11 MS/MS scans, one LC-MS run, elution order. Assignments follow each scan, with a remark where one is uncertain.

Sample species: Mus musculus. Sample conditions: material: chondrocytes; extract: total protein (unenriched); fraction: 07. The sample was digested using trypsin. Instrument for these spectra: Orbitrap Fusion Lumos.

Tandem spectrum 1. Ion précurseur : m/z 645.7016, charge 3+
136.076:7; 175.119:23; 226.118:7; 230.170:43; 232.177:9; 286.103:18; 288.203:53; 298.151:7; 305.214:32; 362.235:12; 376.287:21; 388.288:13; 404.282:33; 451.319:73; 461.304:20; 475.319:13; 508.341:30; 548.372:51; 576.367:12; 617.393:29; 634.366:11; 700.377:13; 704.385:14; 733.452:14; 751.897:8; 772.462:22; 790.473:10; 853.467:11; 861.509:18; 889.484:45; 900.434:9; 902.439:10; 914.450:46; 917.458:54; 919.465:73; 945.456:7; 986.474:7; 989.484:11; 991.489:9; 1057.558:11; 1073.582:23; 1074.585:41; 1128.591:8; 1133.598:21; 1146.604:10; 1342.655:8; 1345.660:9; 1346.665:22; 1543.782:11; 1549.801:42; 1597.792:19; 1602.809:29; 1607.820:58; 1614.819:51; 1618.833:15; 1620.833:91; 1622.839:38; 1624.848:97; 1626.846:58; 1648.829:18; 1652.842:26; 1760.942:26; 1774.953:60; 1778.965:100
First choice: (+304.21)-GLTGRP(+15.99)GDAGPQGK(+304.21), probability 70%
Annotated peaks:
451.32 → y1
548.37 → a3
1074.59 → b8
305.21 → intact tag
508.34 → y2
772.46 → b5-17
861.51 → y6
733.45 → y4
475.32 → b2
576.37 → b3
362.24 → b1
1057.56 → b8-17
790.47 → y5
1146.60 → y9
1128.59 → b9-17

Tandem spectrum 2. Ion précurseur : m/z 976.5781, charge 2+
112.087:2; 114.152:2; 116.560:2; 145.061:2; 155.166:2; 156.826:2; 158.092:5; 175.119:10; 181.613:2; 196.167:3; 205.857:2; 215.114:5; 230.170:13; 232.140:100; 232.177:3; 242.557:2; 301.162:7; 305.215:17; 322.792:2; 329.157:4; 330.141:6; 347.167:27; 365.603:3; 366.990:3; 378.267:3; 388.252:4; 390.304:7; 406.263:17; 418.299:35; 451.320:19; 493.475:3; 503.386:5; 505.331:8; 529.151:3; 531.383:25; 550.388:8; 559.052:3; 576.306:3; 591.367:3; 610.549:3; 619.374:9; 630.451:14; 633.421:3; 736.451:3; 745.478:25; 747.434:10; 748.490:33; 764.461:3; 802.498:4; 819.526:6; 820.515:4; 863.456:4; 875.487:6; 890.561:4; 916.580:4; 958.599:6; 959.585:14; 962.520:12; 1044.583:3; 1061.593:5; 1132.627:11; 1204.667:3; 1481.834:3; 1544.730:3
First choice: (+304.21)-TVNQQSVAAPTVK(+304.21) selected as M+1, probability 99%
Elemental formula: C73[13C]14H149N19[15N]4O26
Calculated mass: 1950.1395 Da
Protein's organism: Mus musculus
Order not fixed by the main ion series: P10-T11
Annotated peaks:
748.49 → y4
451.32 → y1
406.26 → b1
305.22 → intact tag
962.52 → b6
1132.63 → b8
747.43 → b4
619.37 → b3
505.33 → b2
550.39 → y2
819.53 → y5
875.49 → b5
1061.59 → b7
890.56 → y6
802.50 → y5-17
378.27 → a1
633.42 → y3-18

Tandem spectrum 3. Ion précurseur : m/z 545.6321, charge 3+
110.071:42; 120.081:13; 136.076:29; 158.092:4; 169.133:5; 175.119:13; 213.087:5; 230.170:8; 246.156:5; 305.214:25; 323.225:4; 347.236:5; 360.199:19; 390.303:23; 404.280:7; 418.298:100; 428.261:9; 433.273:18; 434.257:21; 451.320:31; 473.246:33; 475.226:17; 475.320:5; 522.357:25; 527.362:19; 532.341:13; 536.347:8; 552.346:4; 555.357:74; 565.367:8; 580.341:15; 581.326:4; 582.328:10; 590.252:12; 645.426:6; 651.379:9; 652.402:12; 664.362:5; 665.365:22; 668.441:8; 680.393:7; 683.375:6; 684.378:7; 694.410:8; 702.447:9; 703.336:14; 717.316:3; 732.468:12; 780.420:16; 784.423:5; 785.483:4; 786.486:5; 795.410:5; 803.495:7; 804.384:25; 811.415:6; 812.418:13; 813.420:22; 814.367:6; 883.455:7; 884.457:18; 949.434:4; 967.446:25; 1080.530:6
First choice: (+304.21)-IHLYTLN(+0.98)DNAR, probability 99%
Elemental formula: C66[13C]7H116N18[15N]2O22
Calculated mass: 1633.8749 Da
Protein's organism: Mus musculus
Order not fixed by the main ion series: none
Annotated peaks:
418.30 → b1
555.36 → b2
110.07 → imm(H)
136.08 → imm(Y)
804.38 → y7
967.45 → y8
305.21 → intact tag
390.30 → a1
527.36 → a2
360.20 → y3
475.23 → y4
703.34 → y6
175.12 → y1
590.25 → y5
668.44 → b3
1080.53 → y9
246.16 → y2
158.09 → y1-17
949.43 → y8-18

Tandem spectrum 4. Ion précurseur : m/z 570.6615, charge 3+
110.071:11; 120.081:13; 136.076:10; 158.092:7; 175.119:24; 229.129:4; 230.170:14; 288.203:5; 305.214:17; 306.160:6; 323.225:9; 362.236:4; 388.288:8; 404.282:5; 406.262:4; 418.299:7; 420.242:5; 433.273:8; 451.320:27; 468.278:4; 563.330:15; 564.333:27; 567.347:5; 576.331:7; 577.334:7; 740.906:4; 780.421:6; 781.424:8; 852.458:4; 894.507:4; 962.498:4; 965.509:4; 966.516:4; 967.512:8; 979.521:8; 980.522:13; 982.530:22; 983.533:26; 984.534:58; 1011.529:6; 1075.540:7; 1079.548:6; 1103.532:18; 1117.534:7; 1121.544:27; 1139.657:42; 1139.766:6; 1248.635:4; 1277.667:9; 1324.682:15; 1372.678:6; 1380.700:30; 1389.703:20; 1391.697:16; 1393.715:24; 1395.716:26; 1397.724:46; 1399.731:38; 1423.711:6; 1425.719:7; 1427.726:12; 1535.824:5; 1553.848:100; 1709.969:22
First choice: no peptide assigned

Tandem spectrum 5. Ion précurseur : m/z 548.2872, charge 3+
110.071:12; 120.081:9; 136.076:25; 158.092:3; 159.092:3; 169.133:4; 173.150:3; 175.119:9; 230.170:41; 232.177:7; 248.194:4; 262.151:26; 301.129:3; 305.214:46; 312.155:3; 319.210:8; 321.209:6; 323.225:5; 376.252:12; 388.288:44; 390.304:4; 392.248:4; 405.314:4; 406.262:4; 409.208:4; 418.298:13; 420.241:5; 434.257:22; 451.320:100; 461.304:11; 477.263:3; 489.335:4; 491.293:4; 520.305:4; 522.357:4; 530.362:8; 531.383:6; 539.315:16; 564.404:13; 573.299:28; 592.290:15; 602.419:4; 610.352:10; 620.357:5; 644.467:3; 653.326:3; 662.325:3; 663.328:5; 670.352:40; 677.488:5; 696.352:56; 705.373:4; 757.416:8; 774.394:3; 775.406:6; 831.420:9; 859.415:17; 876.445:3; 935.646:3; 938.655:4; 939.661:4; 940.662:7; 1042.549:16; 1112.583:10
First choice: (+304.21)-EFDYLPPVDSR selected as M+1, probability 99%
Elemental formula: C69[13C]7H113N15[15N]2O23
Calculated mass: 1640.8371 Da
Protein's organism: Mus musculus
Order not fixed by the main ion series: F2-D3, P7-D9
Annotated peaks:
696.35 → b3
305.21 → intact tag
670.35 → y6
573.30 → y5
262.15 → y2
136.08 → imm(Y)
434.26 → b1
859.42 → b4
831.42 → a4
120.08 → imm(F)
175.12 → y1
406.26 → a1
409.21 → int PPVD
312.16 → int PVD
158.09 → y1-17
653.33 → y6-17

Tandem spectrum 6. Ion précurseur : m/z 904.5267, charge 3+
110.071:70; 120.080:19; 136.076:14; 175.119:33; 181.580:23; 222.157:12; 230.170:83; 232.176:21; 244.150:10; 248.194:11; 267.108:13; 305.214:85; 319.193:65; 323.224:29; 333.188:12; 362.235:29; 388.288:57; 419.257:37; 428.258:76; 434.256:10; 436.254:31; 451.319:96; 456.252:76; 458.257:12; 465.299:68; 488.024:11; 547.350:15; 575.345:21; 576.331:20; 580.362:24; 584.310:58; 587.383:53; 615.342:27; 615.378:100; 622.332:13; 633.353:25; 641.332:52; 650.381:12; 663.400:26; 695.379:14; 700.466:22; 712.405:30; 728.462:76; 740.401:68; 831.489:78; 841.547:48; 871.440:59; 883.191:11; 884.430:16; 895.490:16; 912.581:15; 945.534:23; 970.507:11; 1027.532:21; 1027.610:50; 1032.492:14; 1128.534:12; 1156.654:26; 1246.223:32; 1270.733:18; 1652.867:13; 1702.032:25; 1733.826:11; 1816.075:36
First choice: (+304.21)-GGPVILADEIK(+304.21)NPAM(+15.99)EK(+304.21) selected as M+1, probability 90% or (+304.21)-GGPVILADEIK(+304.21)NP(+15.99)AMEK(+304.21) selected as M+1, probability 5%
Elemental formula: C102[13C]21H207N23[15N]6O35S
Calculated mass: 2709.5557 Da
Protein's organism: Mus musculus
Order not fixed by the main ion series: P3-V4, I10-K11, P13-M15
Annotated peaks for the first candidate:
615.38 → b4
451.32 → y1
305.21 → intact tag
831.49 → y5-64
728.46 → b5
587.38 → a4
1027.61 → b8
841.55 → b6
419.26 → b2
1816.08 → b12
362.24 → b1
663.40 → y3-64
1156.65 → b9
1702.03 → b11
580.36 → y2
945.53 → y6-64
700.47 → a5
895.49 → y5
912.58 → b7

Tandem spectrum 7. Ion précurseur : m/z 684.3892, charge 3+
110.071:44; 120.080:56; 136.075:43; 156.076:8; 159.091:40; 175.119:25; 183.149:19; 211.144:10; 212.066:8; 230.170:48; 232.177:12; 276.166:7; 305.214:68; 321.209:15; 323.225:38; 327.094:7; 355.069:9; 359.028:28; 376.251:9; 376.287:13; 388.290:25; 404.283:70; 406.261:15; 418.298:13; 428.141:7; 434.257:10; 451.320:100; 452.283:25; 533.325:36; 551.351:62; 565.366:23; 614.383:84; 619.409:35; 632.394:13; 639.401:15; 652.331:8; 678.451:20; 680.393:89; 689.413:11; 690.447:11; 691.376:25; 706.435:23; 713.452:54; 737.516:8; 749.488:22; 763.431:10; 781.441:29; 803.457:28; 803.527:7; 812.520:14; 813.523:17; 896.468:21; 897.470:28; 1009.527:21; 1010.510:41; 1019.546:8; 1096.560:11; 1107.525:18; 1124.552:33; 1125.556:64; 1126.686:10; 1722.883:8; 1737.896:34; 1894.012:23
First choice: (+304.21)-VFETDNNIVVYK(+304.21) selected as M+2, probability 99%
Elemental formula: C82[13C]14H151N17[15N]4O27
Calculated mass: 2048.1439 Da
Protein's organism: Mus musculus
Order not fixed by the main ion series: none
Annotated peaks:
451.32 → y1
680.39 → b3
614.38 → y2
404.28 → b1
305.21 → intact tag
1125.56 → b7 13C
551.35 → b2
120.08 → imm(F)
713.45 → y3
136.08 → imm(Y)
1010.51 → b6
1124.55 → b7
781.44 → b4
897.47 → b5 13C
896.47 → b5
1107.53 → b7-17
813.52 → y4 13C
812.52 → y4
376.29 → a1
1096.56 → a7
763.43 → b4-18

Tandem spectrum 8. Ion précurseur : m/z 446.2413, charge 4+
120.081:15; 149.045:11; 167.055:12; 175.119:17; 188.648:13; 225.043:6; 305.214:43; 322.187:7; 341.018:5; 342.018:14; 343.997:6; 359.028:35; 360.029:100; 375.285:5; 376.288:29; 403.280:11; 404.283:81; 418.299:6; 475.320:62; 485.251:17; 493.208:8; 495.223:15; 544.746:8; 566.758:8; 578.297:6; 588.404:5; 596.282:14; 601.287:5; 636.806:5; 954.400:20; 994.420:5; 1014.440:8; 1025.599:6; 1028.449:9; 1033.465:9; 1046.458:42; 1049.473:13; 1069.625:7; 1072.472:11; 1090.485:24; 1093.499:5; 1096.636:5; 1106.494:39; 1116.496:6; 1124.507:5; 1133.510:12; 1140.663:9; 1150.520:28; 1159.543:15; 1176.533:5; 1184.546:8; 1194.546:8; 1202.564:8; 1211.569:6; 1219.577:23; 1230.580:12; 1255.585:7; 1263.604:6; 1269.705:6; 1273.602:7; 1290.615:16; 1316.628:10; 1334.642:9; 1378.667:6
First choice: (+304.21)-VALTGLTVAEYFR, carrying a calcium ion in place of two protons (+37.947 Da) at an undetermined site, probability 90%
Protein's organism: Mus musculus
Annotated peaks:
404.28 → b1
475.32 → b2
305.21 → intact tag
376.29 → a1
485.25 → y3
175.12 → y1
1290.62 → y11-17
120.08 → imm(F)
1194.55 → y10
322.19 → y2
1378.67 → y12
1093.50 → y9
1176.53 → y10-18
588.40 → b3

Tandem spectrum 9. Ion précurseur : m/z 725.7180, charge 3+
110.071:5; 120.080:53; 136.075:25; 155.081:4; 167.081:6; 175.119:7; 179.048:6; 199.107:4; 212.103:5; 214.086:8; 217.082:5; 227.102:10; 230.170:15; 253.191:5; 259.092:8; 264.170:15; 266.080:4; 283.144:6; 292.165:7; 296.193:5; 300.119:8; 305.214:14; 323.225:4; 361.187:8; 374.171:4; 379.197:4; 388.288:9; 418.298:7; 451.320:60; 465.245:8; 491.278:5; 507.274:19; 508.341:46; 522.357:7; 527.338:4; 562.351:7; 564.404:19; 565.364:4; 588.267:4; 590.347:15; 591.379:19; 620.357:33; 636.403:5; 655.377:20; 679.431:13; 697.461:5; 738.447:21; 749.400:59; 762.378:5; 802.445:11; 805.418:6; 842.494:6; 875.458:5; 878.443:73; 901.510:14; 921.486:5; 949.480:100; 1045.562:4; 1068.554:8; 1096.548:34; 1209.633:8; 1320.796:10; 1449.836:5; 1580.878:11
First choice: (+304.21)-SDLEEAFLYFM(+15.99)GK(+304.21) selected as M+1, probability 99%
Elemental formula: C88[13C]14H154N16[15N]4O29S
Calculated mass: 2173.1262 Da
Protein's organism: Mus musculus
Order not fixed by the main ion series: S1-D2
Annotated peaks:
949.48 → b6
878.44 → b5
451.32 → y1
749.40 → b4
120.08 → imm(F)
508.34 → y2
1096.55 → b7
620.36 → b3
136.08 → imm(Y)
738.45 → y4-64
655.38 → y3
591.38 → y3-64
507.27 → b2
901.51 → y5-64
305.21 → intact tag
802.45 → y4
259.09 → int EE
1209.63 → b8
1068.55 → a7
921.49 → a6

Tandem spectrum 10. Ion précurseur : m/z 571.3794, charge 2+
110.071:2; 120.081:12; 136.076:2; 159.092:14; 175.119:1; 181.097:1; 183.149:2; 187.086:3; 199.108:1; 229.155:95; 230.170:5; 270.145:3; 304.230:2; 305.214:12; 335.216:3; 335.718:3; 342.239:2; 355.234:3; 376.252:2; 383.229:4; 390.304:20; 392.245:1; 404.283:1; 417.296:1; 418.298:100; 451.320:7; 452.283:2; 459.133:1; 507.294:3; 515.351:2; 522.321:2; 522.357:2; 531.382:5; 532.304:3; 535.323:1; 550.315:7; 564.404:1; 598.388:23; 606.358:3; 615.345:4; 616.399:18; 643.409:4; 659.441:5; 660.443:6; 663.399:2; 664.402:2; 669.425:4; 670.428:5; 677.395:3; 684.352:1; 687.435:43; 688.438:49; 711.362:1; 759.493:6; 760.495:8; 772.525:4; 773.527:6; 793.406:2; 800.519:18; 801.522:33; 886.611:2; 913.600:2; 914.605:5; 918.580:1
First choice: (+304.21)-LPTAIIPL, probability 95%
Elemental formula: C49[13C]7H97N9[15N]2O13
Calculated mass: 1140.7443 Da
Protein's organism: Mus musculus
Order not fixed by the main ion series: P7-L8
Annotated peaks:
418.30 → b1
229.16 → y2
687.44 → b4
598.39 → b3-18
390.30 → a1
616.40 → b3
800.52 → b5
305.21 → intact tag
659.44 → a4
772.53 → a5
383.23 → int PTAI
669.43 → b4-18
270.15 → int PTA
342.24 → y3
913.60 → b6
515.35 → b2
181.10 → int PT-18
199.11 → int PT

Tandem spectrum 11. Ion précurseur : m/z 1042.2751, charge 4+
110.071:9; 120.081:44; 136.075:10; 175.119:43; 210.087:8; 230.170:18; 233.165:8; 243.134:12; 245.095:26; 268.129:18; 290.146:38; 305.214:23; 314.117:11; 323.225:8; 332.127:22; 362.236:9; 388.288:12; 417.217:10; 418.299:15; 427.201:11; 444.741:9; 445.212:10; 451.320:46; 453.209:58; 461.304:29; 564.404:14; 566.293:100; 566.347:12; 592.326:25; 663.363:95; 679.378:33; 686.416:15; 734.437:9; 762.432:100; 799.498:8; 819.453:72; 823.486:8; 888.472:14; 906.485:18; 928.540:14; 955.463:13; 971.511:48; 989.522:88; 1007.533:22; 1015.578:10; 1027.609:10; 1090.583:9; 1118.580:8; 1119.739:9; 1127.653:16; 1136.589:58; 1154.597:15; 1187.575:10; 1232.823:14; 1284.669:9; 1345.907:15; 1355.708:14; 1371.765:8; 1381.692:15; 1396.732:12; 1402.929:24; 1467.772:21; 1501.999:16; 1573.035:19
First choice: (+304.21)-GTEAVGSTFLEAIPM(+15.99)SLPPDVEFNRPFLC(+47.98)ILYDR, probability 20% or (+304.21)-GTEAVGSTFLEAIPMSLPP(+15.99)DVEFNRPFLC(+47.98)ILYDR, probability 5% or (+304.21)-GTEAVGSTFLEAIPMSLP(+15.99)PDVEFNRPFLC(+47.98)ILYDR, probability 5% or (+304.21)-GTEAVGSTFLEAIP(+15.99)MSLPPDVEFNRPFLC(+47.98)ILYDR, probability 5%
Annotated peaks for the first candidate:
566.29 → y4
762.43 → b5
663.36 → b4
989.52 → b8-18
819.45 → b6
453.21 → y3
1136.59 → b9-18
120.08 → imm(F)
175.12 → y1
290.15 → y2
679.38 → y5
245.10 → int PM(+15.99)
592.33 → b3
305.21 → intact tag
332.13 → int PM(+15.99)S
1007.53 → b8
1467.77 → b12
906.49 → b7
1154.60 → b9
888.47 → b7-18
1396.73 → b11
243.13 → int LE
314.12 → int PM(+15.99)S-18
1187.58 → y9
136.08 → imm(Y)
445.21 → int IPM(+15.99)S
734.44 → a5
362.24 → b1